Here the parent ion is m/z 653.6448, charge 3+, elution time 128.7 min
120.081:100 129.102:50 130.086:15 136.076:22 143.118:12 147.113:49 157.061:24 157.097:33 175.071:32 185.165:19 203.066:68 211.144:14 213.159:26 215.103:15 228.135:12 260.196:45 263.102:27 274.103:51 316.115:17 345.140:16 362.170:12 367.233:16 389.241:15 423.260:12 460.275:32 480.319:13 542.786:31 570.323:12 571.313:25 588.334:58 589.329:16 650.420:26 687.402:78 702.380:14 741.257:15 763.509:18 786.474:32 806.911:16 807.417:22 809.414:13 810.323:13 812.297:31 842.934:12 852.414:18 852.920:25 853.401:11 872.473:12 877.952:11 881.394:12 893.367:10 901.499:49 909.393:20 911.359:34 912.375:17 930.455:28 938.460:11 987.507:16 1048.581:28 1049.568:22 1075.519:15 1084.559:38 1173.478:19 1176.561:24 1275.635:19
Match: SDAASAVDAVFDVVQAELK, carrying an aluminium ion in place of three protons (+23.958 Da) at an undetermined site
Conf.: 90%
Assignments: {"imm(F)": 120.081, "y1-H2O": 129.102, "y1-NH3": 130.086, "y1": 147.113, "a2": 175.071, "b2": 203.066, "internal DV": 215.103, "internal VQ": 228.135, "y2": 260.196, "internal FD": 263.102, "b3": 274.103, "b4": 345.140, "internal VFD": 362.170, "y3": 389.241, "y4": 460.275, "y5-H2O": 570.323, "y5-NH3": 571.313, "y5": 588.334, "y6": 687.402, "b8": 741.257, "y7": 786.474, "b9": 812.297, "b10-H2O": 893.367, "y8": 901.499, "b10": 911.359, "y9": 1048.581, "b12": 1173.478}

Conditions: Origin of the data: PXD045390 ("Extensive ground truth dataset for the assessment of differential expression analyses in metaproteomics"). The protease used was trypsin. The measurements used Orbitrap Exploris 480 as the mass spectrometer and HCD for fragmentation.